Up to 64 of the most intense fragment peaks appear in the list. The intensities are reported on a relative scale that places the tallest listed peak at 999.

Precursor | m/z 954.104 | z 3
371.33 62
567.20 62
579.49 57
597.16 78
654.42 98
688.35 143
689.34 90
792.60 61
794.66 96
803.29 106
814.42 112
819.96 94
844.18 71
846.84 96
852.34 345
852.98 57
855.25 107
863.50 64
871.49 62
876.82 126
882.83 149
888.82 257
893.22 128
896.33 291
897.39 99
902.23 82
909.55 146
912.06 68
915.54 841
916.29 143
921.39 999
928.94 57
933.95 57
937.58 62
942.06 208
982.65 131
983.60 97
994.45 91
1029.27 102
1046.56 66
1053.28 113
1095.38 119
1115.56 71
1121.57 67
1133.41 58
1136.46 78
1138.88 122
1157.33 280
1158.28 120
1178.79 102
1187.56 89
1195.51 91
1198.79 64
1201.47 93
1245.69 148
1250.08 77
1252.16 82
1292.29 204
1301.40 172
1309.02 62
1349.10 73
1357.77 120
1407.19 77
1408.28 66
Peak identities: 688.35 (y6), 855.25 (y7 +S(ph)), 942.06 (y8 +S), 852.34 (y15++), 982.65 (y17++ +TC(cam)), 1245.69 (y22++), 882.83 (y23+++ +R), 597.16 (b5), 896.33 (b8 +SLV), 1157.33 (b10 +TC(cam)), 1301.40 (b23++), 1357.77 (b24++ +I), 844.18 (y8-H3PO4), 1053.28 (y9-NH3), 933.95 (y17-H3PO4++), 654.42 (b12-H2O++), 846.84 (b16-H3PO4++), 994.45 (b18-H2O++), 1187.56 (b22-H3PO4++), 1252.16 (b23-H3PO4++), 1309.02 (b24-H3PO4++), 921.39 (parent-H3PO4+++), 897.39 (b8 iso1), 1158.28 (b10 iso1)
ID: LTRPESLVTC(cam)PAQGS(ph)LQSS(ph)PAMEIK
Estimated probability: 0.75
Runners-up: LTRPESLVTC(cam)PAQGS(ph)LQS(ph)SPAMEIK, 0.15; LTRPESLVTC(cam)PAQGSLQS(ph)S(ph)PAMEIK, 0.10
The site of the modification is ambiguous.
Protein match: Tcfl5 protein (Tcfl5, Q32NY8) | Residues: 465-489 | Protein's organism: Mus musculus

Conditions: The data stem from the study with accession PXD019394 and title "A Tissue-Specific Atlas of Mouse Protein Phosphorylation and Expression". The material is from Mus musculus. Experimental condition: run type: fraction series; material: testis; extract: phosphopeptides, SCX-IMAC enrichment; fraction: 5. Proteolytic enzyme: trypsin. Data were collected with CID fragmentation on LTQ Orbitrap. Low-resolution MS/MS; allow 0.5 m/z on fragment masses.